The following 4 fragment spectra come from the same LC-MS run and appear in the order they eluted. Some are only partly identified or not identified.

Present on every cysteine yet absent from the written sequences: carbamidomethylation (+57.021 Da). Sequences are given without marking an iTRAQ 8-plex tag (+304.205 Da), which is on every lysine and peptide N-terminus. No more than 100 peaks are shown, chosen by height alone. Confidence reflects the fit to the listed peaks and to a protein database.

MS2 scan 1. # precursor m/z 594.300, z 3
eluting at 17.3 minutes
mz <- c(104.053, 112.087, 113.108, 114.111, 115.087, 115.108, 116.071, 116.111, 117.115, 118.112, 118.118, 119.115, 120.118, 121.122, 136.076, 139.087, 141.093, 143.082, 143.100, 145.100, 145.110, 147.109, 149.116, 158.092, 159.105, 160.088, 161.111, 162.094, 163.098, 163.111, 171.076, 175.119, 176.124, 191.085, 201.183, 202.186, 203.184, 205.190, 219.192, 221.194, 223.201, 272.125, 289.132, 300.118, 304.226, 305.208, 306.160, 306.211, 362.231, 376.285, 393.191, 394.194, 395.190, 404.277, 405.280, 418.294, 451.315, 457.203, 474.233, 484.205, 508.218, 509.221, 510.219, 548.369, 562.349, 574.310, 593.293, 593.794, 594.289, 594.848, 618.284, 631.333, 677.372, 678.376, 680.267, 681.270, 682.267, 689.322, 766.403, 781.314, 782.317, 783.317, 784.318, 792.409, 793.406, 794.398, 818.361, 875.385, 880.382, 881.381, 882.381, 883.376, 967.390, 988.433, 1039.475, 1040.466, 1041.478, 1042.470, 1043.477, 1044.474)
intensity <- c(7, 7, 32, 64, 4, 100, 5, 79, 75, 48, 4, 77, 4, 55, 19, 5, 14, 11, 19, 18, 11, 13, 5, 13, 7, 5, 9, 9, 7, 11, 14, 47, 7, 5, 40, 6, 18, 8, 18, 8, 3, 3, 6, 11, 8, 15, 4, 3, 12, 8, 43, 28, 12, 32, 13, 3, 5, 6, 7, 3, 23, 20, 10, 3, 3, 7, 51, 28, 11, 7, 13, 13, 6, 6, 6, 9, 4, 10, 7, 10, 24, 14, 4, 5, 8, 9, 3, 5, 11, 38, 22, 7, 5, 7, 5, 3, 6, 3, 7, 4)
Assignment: not identified
Several fragments fit a peptide of similar m/z: VTGDDSMR [z=2] - 175.12: y1, 306.16: y2, 393.19: y3, 508.22: y4, 562.35: b3, 680.27: y6, 781.31: y7, 792.41: b5

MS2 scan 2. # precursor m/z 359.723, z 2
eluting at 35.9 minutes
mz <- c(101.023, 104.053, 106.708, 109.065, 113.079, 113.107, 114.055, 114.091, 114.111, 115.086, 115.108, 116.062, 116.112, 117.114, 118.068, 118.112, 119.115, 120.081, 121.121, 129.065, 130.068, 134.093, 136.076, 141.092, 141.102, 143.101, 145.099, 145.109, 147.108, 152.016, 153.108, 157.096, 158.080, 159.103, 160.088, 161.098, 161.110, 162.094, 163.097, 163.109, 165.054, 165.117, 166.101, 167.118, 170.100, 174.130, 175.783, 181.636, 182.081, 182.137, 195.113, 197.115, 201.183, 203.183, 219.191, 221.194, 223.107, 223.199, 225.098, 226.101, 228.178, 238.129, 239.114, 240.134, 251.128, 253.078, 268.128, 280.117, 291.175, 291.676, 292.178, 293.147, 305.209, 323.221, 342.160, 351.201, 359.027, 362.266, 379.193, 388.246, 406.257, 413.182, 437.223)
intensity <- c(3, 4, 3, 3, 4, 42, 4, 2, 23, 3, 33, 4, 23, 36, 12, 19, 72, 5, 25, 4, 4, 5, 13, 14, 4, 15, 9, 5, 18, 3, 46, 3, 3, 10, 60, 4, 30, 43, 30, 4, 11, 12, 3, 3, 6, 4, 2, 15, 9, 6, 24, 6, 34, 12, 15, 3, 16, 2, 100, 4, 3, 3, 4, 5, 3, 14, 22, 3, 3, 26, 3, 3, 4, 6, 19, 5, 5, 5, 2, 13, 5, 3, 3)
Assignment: no peptide assigned

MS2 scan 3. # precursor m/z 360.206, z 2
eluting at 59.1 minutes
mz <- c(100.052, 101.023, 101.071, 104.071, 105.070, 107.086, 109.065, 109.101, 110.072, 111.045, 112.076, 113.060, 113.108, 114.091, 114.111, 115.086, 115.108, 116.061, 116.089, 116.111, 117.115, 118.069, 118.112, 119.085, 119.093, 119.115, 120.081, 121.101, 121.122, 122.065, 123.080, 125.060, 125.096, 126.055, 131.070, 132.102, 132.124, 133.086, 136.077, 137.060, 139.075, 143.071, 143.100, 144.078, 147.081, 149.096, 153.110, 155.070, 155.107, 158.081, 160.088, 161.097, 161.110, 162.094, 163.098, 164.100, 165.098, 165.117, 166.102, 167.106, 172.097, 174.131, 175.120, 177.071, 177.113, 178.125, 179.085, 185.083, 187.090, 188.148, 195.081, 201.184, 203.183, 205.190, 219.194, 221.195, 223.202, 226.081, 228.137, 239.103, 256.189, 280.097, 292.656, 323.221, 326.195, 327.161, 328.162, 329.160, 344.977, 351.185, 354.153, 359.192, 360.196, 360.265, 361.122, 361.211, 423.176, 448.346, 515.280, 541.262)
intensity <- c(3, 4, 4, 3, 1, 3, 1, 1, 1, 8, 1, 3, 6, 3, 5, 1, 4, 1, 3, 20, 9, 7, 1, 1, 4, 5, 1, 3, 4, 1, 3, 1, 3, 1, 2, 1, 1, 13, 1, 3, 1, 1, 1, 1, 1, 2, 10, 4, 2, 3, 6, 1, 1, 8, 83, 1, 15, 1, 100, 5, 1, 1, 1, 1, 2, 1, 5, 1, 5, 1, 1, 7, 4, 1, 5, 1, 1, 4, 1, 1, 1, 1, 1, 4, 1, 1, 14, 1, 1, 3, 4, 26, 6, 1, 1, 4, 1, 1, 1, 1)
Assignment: none found

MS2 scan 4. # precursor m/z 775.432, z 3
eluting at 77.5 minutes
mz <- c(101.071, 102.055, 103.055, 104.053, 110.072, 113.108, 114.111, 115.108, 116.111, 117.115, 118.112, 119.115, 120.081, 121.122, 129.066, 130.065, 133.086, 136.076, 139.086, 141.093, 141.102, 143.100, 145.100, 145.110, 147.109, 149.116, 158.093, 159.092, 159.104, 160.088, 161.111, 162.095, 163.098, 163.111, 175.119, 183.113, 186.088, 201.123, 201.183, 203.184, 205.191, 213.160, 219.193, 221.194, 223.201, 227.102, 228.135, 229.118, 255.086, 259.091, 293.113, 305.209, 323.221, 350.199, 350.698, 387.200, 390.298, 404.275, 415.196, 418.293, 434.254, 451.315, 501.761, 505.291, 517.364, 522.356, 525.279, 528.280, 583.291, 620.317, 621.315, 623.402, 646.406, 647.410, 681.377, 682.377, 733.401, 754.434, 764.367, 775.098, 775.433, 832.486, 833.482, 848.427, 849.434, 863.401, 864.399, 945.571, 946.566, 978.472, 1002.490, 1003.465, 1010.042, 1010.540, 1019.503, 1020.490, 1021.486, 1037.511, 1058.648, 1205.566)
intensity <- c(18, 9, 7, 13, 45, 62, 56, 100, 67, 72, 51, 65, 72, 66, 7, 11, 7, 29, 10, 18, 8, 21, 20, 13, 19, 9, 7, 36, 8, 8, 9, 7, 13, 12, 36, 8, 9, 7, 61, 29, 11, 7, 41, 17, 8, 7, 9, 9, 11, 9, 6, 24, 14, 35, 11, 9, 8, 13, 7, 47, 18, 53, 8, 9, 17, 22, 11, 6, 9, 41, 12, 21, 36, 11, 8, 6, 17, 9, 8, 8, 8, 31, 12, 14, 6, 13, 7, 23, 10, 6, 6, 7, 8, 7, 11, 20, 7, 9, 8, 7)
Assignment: not identified

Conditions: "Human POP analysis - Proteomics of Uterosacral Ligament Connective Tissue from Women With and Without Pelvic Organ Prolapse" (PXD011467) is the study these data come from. In terms of species, the sample is from Homo sapiens. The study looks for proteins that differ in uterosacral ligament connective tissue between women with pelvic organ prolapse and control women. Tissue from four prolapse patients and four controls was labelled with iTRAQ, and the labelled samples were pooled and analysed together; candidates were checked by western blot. Sample details: material: uterosacral ligament connective tissue. Digested with trypsin. Instrument for these spectra: Q Exactive.